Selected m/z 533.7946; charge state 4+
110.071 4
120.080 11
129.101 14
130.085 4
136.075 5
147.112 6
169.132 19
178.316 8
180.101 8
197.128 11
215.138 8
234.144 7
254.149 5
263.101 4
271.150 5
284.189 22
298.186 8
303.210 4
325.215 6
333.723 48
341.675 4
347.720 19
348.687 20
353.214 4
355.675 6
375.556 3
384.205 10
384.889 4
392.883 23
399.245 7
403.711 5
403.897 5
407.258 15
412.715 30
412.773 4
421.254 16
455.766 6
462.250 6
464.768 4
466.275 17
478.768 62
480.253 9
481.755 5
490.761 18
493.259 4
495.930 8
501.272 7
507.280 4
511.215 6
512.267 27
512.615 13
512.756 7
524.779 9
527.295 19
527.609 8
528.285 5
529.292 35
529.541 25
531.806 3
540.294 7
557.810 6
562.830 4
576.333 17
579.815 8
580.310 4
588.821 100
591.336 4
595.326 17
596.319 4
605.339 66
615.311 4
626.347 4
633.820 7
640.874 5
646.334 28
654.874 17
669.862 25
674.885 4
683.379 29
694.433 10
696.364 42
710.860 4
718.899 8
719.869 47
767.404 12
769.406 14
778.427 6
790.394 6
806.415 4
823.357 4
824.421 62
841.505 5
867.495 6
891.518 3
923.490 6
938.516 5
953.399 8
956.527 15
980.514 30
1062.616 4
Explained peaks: 147.11 is y1 +K, 303.21 is y2 +R, 466.28 is y3 +Y, 696.36 is y5 +TE, 348.69 is y5(2+), 767.40 is y6 +A, 384.21 is y6(2+), 824.42 is y7 +G, 412.72 is y7(2+), 923.49 is y8 +V, 462.25 is y8(2+), 980.51 is y9 +G, 490.76 is y9(2+), 540.29 is y10(2+) +V, 588.82 is y11(2+) +P, 392.88 is y11(3+), 646.33 is y12(2+) +D, 719.87 is y13(2+) +F, 480.25 is y13(3+), 769.41 is y14(2+) +V, 271.15 is b2 +NR, 399.25 is b3 +K, 298.19 is b5(2+) +PV, 694.43 is b6 +V, 347.72 is b6(2+), 841.51 is b7 +F, 421.25 is b7(2+), 956.53 is b8 +D, 478.77 is b8(2+), 527.30 is b9(2+) +P, 384.89 is b10(3+) +V, 605.34 is b11(2+) +G, 403.90 is b11(3+), 654.87 is b12(2+) +V, 683.38 is b13(2+) +G, 718.90 is b14(2+) +A, 129.10 is y1-18, 130.09 is y1-17, 806.42 is y7-18, 403.71 is y7-18(2+), 481.76 is y9-18(2+), 579.82 is y11-18(2+), 580.31 is y11-17(2+), 710.86 is y13-18(2+), 938.52 is b8-18, 529.29 is p-18(4+), 529.54 is p-17(4+), 169.13 is int PV-28, 197.13 is int PV, 254.15 is int PVG, 263.10 is int FD, 120.08 is immonium F, 136.08 is immonium Y
Putative peptide: NRKPVVFDPVGVGATEYRK
Certainty: high, 99%
Calculated monoisotopic mass: 2131.1538 Da | Share of listed intensity explained: 71% | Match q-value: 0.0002 | Observed mass: 2131.149 Da | Order taken from the database: N1-R2, P4-V5, T15-E16

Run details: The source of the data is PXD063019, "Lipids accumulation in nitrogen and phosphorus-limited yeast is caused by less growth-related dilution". Organisms in this study: Yarrowia lipolytica and Rhodotorula toruloides. The sample was digested using trypsin. Fragmentation method: HCD.